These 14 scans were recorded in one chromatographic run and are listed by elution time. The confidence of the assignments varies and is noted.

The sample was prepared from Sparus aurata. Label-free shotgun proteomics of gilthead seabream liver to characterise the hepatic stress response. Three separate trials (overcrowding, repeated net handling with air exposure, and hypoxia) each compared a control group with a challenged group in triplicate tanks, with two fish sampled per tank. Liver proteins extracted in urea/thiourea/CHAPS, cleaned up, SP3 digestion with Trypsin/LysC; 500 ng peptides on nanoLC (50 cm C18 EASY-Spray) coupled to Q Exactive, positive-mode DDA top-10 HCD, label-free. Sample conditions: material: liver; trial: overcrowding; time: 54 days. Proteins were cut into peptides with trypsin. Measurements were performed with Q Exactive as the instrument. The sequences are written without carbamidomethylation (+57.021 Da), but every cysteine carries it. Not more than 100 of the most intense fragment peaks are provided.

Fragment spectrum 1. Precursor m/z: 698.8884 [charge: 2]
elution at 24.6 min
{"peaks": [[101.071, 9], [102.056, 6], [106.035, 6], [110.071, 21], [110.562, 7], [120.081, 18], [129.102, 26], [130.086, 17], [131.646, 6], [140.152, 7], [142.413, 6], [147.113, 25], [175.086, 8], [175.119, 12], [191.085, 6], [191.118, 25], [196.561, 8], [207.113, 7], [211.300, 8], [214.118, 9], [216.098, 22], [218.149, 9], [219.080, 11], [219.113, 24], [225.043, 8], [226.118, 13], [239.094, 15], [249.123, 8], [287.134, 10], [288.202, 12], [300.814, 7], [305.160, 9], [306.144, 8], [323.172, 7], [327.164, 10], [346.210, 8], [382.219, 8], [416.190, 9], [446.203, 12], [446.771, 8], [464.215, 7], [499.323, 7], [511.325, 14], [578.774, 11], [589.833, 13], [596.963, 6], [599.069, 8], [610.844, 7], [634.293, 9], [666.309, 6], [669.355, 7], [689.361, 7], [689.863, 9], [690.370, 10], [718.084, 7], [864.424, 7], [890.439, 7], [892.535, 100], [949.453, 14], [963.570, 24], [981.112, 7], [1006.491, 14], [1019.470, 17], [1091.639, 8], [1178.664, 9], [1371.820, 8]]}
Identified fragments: {"Imm-Q": 101.071, "Imm-F": 120.081, "y1-H2O": 129.102, "y1-NH3": 130.086, "y1": 147.113, "a2": 191.118, "internal SQ": 216.098, "y2": 218.149, "b2": 219.113, "internal PQ": 226.118, "internal SQA": 287.134, "b3": 306.144, "internal PQR": 382.219, "b4-H2O": 416.190, "y8 2+": 446.771, "y5": 511.325, "y11 2+": 589.833, "p-NH3 2+": 690.370, "y8": 892.535, "y9": 963.570, "y10": 1091.639, "y11": 1178.664}
Top candidate: AFSQAPQRPPVAK
How sure: confident
Runners-up: nothing close
Modified residues: none
Calculated mass: 1395.7623 Da

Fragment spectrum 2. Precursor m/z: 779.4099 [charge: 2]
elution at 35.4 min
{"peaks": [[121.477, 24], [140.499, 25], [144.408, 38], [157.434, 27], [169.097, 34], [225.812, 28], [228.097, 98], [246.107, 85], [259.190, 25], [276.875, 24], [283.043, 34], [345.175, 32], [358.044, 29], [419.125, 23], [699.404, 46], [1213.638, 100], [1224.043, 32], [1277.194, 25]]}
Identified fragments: {"internal PA": 169.097, "b3-H2O": 228.097, "b3": 246.107, "b4": 345.175, "y7": 699.404, "y13": 1213.638}
Top candidate: SSAVPASTSAPVSAPTK
How sure: tentative
Runners-up: nothing close

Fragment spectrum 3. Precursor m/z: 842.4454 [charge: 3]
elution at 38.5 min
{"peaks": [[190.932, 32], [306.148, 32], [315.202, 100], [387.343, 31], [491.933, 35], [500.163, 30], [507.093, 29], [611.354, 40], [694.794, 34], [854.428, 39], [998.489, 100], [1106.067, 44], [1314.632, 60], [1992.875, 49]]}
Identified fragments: {"y3": 315.202, "y6": 611.354, "y8": 854.428, "y10": 998.489, "b22 2+": 1106.067, "y13": 1314.632}
Top candidate: KKPSEGVTLTGISQTGSDQPAQPAK
How sure: tentative
Runners-up: nothing close

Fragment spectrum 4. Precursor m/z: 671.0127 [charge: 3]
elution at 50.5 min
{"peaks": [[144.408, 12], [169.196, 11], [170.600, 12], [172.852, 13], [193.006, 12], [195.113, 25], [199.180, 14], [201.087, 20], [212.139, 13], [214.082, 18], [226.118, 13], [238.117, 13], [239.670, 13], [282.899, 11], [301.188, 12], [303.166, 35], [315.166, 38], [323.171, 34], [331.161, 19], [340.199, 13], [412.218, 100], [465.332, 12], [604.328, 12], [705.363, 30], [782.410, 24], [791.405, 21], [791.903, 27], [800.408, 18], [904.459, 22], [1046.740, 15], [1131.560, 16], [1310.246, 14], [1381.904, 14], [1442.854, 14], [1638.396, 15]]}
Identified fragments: {"internal PP": 195.113, "y2-NH3": 201.087, "b3-H2O": 214.082, "internal PQ": 226.118, "a4": 303.166, "y3": 315.166, "internal PPQ": 323.171, "b4": 331.161, "y4": 412.218, "b14-H2O 2+": 705.363, "y15 2+": 791.405, "y15 2+ iso1": 791.903, "b16 2+": 800.408, "b9": 904.459}
Top candidate: SSGVVSIHHPEPVTATPPQA
How sure: fairly confident
Runners-up: nothing close
Modified residues: none
Calculated mass: 2010.0171 Da

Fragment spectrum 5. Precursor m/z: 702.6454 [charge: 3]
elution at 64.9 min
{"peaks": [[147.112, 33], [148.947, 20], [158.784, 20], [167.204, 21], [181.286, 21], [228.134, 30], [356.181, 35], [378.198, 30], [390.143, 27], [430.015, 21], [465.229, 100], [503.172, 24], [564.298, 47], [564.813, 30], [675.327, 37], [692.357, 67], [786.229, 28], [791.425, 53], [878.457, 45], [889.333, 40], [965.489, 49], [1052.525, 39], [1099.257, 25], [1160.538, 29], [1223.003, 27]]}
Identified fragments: {"y1": 147.112, "internal VQ": 228.134, "y4": 378.198, "b5": 390.143, "y5": 465.229, "b6-H2O": 503.172, "y6": 564.298, "y7-NH3": 675.327, "y7": 692.357, "y8": 791.425, "y9": 878.457, "b12-H2O": 889.333, "y10": 965.489, "y11": 1052.525}
Top candidate: GGSMGMGSGGGAFSSSVQVSSSGK
How sure: fairly confident
Runners-up: nothing close
Modified residues: none
Calculated mass: 2104.9154 Da

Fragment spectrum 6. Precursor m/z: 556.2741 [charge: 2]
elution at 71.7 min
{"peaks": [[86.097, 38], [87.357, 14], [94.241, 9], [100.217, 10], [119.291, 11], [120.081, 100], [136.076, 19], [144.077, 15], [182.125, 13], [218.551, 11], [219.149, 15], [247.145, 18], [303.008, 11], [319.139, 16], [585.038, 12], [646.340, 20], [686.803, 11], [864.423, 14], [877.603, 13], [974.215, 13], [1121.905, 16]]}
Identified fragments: {"Imm-F": 120.081, "a2": 144.077, "b3": 319.139, "y6": 646.340}
Top candidate: NGFFPDTVSK
How sure: tentative
Runners-up: nothing close

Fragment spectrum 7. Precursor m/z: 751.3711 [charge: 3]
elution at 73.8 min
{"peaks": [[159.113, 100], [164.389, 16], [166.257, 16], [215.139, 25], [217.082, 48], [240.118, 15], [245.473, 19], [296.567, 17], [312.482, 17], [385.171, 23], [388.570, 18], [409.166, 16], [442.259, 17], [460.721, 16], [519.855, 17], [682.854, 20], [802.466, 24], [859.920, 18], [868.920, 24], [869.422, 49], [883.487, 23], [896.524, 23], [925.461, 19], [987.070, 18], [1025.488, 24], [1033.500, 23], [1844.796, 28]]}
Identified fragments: {"a2": 159.113, "b4-H2O": 385.171, "y13 2+": 682.854, "y8": 802.466, "y16-H2O 2+": 859.920, "y16 2+": 868.920, "y16 2+ iso1": 869.422, "y17 2+": 925.461, "y19 2+": 1033.500}
Top candidate: SVSEIEENGDDFKVTVTTGPK
How sure: fairly confident
Runners-up: nothing close
Modified residues: none
Calculated mass: 2251.0856 Da

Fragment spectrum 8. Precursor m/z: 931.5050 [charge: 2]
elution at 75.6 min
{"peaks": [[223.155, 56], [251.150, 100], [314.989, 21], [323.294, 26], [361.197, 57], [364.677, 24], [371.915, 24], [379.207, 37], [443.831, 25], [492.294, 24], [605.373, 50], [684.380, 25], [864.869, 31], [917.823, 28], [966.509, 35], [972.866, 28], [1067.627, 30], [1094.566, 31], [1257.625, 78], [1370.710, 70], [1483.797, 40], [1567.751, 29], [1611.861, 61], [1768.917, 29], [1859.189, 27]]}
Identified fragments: {"a2": 223.155, "b2": 251.150, "b3-H2O": 361.197, "b3": 379.207, "b4": 492.294, "b5": 605.373, "y8": 966.509, "y9": 1094.566, "y10": 1257.625, "y11": 1370.710, "y12": 1483.797, "y13": 1611.861}
Top candidate: HLQIIYQINQAHLDR
How sure: fairly confident
Runners-up: nothing close
Modified residues: none
Calculated mass: 1860.9959 Da

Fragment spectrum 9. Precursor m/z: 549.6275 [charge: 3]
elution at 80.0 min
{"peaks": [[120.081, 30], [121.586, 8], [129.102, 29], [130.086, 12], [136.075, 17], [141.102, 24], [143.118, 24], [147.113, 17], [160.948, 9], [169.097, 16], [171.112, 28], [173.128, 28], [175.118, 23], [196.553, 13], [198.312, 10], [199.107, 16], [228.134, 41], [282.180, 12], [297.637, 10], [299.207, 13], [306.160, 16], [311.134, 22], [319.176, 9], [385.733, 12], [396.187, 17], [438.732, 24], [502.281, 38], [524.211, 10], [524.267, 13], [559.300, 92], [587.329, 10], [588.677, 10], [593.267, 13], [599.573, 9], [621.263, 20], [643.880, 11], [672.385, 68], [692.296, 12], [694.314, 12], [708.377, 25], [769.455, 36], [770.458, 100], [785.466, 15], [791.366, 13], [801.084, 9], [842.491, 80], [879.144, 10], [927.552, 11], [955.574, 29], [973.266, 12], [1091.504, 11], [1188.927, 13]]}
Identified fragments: {"a2": 141.102, "b2": 169.097, "y1": 175.118, "y2": 306.160, "y4": 502.281, "internal EEQH": 524.211, "y5": 559.300, "internal PEEQH": 621.263, "y6": 672.385, "b6": 692.296, "y7": 785.466, "y8": 842.491, "y9": 955.574}
Top candidate: APEEQHLGILGPVMR
How sure: confident
Runners-up: nothing close
Modified residues: none
Calculated mass: 1645.8610 Da

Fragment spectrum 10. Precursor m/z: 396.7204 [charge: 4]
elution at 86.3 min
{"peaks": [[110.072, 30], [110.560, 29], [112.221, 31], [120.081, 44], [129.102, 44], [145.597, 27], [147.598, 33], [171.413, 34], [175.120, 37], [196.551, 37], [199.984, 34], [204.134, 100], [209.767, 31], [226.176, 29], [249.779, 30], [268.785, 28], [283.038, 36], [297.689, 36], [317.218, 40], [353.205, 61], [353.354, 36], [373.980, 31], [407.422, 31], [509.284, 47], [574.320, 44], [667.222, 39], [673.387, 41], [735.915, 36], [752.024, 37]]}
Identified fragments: {"Imm-H": 110.072, "y1-H2O": 129.102, "y2": 204.134, "y3": 317.218, "b5": 509.284, "y6": 574.320, "y7": 673.387}
Top candidate: KHGSVIM[Oxidation]AAVGEAIGK
How sure: fairly confident
Runners-up: nothing close
Modified residues: oxidation on M7
Calculated mass: 1582.8501 Da

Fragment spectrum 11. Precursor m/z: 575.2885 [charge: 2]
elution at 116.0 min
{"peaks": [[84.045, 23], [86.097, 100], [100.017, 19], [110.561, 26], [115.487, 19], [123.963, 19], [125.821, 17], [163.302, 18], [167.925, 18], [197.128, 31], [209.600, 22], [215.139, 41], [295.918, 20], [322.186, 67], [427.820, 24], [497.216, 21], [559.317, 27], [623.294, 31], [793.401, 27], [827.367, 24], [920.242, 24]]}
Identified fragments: {"Imm-E-H2O": 84.045, "Imm-L/I": 86.097, "a2": 215.139, "y2": 322.186, "y4": 623.294, "y6": 793.401}
Top candidate: ELNGLWDFR
How sure: fairly confident
Runners-up: nothing close
Modified residues: none
Calculated mass: 1148.5615 Da

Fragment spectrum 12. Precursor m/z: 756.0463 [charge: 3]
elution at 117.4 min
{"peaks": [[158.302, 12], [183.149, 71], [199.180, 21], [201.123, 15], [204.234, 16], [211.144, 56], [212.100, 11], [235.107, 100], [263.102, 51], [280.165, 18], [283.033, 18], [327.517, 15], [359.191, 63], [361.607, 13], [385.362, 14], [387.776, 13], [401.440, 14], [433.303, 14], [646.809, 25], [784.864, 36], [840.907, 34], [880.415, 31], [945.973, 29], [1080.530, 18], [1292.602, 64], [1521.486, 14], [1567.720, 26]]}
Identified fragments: {"internal IP-CO": 183.149, "internal LS": 201.123, "internal IP": 211.144, "a2": 235.107, "b2": 263.102, "y3": 359.191, "y11 2+": 646.809, "y15 2+": 840.907, "y7": 880.415, "y17 2+": 945.973, "y9": 1080.530, "y11": 1292.602, "y14": 1567.720}
Top candidate: DFIPLLSSTPDTVSYRDPDK
How sure: fairly confident
Runners-up: nothing close
Modified residues: none
Calculated mass: 2265.1165 Da

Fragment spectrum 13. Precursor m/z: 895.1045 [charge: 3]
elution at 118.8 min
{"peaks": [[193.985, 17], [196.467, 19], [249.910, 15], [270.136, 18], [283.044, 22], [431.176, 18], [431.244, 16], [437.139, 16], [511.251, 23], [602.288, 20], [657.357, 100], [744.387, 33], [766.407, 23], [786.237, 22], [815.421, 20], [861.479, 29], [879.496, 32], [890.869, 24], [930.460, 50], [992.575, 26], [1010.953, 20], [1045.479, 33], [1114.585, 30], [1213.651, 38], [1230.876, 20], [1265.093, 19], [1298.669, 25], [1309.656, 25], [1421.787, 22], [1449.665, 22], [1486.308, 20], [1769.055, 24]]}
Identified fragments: {"internal LSDD": 431.176, "b8-H2O 2+": 431.244, "internal PGENL": 511.251, "y6": 657.357, "y7": 744.387, "b7": 766.407, "y8": 815.421, "b8-H2O": 861.479, "b8": 879.496, "y9": 930.460, "b9": 992.575, "y10": 1045.479, "y24-NH3 2+": 1265.093, "b12": 1309.656}
Top candidate: HTVEVLSLLSDDVETDDASPGENLK
How sure: fairly confident
Runners-up: nothing close
Modified residues: none
Calculated mass: 2682.2872 Da

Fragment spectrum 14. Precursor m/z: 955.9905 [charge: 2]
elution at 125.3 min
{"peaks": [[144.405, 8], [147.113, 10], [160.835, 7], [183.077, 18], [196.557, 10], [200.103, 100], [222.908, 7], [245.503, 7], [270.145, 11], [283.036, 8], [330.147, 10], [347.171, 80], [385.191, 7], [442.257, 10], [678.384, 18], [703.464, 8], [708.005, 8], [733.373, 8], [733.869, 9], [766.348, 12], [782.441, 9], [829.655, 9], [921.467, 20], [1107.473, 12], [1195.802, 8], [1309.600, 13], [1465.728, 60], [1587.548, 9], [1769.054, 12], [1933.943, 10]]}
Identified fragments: {"y1": 147.113, "b2-NH3": 183.077, "b2": 200.103, "b3-NH3": 330.147, "b3": 347.171, "y6": 678.384, "y14 2+": 733.373, "y14 2+ iso1": 733.869, "y9": 921.467, "y14": 1465.728}
Top candidate: AQFVPGYNLGGEGFDIVK
How sure: fairly confident
Runners-up: nothing close
Modified residues: none
Calculated mass: 1909.9574 Da